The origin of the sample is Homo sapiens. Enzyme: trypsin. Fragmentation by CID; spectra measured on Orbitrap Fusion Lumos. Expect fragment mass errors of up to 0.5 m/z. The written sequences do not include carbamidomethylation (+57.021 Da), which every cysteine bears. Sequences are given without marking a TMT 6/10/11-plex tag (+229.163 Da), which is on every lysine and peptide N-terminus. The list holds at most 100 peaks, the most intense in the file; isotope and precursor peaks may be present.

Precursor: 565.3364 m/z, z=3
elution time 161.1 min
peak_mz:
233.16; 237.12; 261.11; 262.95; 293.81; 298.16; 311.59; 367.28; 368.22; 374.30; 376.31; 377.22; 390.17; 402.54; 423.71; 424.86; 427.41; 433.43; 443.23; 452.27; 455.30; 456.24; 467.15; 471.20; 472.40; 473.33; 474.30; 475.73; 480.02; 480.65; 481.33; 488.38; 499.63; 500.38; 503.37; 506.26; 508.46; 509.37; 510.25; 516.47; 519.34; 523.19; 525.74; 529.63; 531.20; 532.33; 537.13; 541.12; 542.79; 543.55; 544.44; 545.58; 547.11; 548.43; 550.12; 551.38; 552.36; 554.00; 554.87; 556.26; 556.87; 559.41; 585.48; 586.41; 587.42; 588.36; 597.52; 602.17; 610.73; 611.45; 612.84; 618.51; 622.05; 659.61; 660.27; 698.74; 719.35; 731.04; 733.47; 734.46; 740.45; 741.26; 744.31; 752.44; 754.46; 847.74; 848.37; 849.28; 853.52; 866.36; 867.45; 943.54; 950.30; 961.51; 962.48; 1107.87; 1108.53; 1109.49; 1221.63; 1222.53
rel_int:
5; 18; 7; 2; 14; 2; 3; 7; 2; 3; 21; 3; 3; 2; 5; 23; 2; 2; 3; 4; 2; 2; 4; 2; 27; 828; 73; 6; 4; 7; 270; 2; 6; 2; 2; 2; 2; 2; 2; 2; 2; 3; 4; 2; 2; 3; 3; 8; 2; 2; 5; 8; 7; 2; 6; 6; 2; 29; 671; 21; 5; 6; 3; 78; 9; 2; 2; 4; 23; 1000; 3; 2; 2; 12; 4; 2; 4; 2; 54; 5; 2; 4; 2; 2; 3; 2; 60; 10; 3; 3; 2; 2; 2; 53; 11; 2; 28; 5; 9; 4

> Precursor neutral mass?
With 1.00728 as the proton mass, (m/z − 1.00728) × 3 = 1692.987 Da.

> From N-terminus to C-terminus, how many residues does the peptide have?
A total of 11 residues.

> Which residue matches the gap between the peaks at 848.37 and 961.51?
The spacing of 113.14 matches leucine or isoleucine (L/I), whose residue mass is 113.08.

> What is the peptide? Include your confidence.
SYAPAEIFLPK (confident)

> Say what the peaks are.
m/z 376.31: y1
m/z 473.33: y2
m/z 586.41: y3
m/z 733.47: y4
m/z 848.37: b6
m/z 424.86: b6++
m/z 961.51: b7
m/z 481.33: b7++
m/z 1108.53: b8
m/z 554.87: b8++
m/z 611.45: b9++
m/z 472.40: b7-H2O++
m/z 377.22: y1 M+1
m/z 474.30: y2 M+1
m/z 587.42: y3 M+1
m/z 734.46: y4 M+1
m/z 849.28: b6 M+1
m/z 962.48: b7 M+1
m/z 1109.49: b8 M+1

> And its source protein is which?
Single-strand DNA endonuclease ASTE1 (ASTE1, Q2TB18), residues 613 to 623.